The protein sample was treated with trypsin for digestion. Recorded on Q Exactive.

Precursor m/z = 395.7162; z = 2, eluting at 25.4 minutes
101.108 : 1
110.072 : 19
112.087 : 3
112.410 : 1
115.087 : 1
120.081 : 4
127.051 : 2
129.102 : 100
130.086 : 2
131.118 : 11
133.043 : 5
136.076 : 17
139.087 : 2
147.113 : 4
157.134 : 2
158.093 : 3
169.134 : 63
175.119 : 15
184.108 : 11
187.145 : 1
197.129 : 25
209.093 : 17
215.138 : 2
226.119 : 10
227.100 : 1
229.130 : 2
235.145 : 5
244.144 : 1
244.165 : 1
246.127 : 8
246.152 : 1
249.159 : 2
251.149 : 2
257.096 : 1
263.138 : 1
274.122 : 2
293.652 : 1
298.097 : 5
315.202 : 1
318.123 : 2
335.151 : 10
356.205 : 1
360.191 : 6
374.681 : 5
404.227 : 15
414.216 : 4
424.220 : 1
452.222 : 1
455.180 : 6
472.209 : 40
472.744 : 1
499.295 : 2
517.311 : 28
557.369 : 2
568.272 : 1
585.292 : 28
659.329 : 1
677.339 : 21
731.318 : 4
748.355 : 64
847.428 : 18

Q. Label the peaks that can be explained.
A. y1 (175.119) | y2 (246.152) | y4 (404.227) | y5 (517.311) | y6 (677.339) | b2 (274.122) | y1-NH3 (158.093) | y2-NH3 (229.130) | y5-H2O (499.295) | y6-H2O (659.329) | a2 (246.127) | immonium R-NH3 (112.087) | immonium C(cam) (133.043)

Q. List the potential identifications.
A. IC(cam)LSAAR
Posterior probability: 98%
Likely also present: DKPVYLHC(cam)R, charge 3, m/z 396.54; its peaks: y2 (335.151) | y3 (472.209) | y4 (585.292) | y5 (748.355) | y6 (847.428)